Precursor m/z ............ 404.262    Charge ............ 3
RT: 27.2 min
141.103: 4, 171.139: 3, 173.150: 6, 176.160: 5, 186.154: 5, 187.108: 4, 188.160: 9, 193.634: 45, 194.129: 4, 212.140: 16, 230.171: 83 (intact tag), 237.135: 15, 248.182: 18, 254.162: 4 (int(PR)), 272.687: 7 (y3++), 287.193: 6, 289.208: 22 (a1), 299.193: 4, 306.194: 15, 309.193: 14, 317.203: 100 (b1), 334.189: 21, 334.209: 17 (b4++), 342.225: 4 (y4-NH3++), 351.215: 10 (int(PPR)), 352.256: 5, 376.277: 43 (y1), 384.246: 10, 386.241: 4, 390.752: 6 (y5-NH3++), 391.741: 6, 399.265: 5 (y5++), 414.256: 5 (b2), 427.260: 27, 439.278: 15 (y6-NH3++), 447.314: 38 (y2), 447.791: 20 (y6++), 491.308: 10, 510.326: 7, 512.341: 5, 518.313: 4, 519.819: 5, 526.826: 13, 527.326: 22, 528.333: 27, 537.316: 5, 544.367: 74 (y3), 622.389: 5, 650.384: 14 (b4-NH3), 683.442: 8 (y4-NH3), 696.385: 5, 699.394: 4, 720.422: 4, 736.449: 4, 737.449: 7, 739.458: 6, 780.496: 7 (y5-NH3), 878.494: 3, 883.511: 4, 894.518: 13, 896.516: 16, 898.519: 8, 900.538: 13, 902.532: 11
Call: [+229.1629]-SPPRPAK[+229.1629] - high, 95%
Modified residues: a TMT 6/10/11-plex tag on the N-terminus and a TMT 6/10/11-plex tag on K7 | Elemental formula: C49[13C]8H97N13[15N]2O13 | Calculated mass: 1209.7599 Da | Intensity explained: 52% | Bonds covered: 5 of 6 | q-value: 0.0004 | Observed mass: 1209.764 Da | Order not fixed by the main ion series: P3-R4

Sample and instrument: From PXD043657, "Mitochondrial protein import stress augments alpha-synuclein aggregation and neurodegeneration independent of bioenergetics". In terms of species, the sample is from Mus musculus. Sample details: material: spinal cord, Triton X-100 insoluble fraction; extract: 0.5% Triton X-100 insoluble fraction. Proteins were digested with trypsin. The instrument in this experiment was Orbitrap Fusion Lumos.